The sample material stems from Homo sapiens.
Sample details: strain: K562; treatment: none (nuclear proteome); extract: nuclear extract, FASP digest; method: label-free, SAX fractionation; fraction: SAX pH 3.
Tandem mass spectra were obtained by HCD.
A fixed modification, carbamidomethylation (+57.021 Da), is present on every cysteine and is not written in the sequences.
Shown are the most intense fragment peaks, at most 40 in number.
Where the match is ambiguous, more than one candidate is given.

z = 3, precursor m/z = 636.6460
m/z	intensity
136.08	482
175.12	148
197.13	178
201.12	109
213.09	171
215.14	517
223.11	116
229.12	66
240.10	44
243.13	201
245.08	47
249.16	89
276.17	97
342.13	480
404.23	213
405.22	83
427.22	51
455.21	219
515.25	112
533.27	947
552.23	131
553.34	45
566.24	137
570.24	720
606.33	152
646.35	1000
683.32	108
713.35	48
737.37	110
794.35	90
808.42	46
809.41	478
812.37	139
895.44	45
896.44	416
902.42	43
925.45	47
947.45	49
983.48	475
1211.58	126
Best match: ELPDEIDISSYIEQTR
Probability: 0.99
Modifications: none | Precursor error: +0.1 ppm | Matched intensity: 87% | Cleavages seen: 12 of 15 | From protein: Spliceosome RNA helicase DDX39B (DDX39B, Q13838) | Observed mass: 1906.916 Da | Residues the ladder does not order: E1-L2, P3-D4, E5-I6
Peak identities: 175.12: y1; 276.17: y2; 404.23: y3; 533.27: y4; 646.35: y5; 809.41: y6; 896.44: y7; 983.48: y8; 1211.58: y10; 243.13: b2; 455.21: b4; 812.37: b7; 925.45: b8; 515.25: y4-H2O; 566.24: b5-H2O; 794.35: b7-H2O; 215.14: a2; 427.22: a4; 201.12: internal-IS; 213.09: internal-PD; 229.12: internal-ID; 245.08: internal-DE; 342.13: internal-PDE; 570.24: internal-PDEID; 683.32: internal-PDEIDI; 136.08: Imm-Y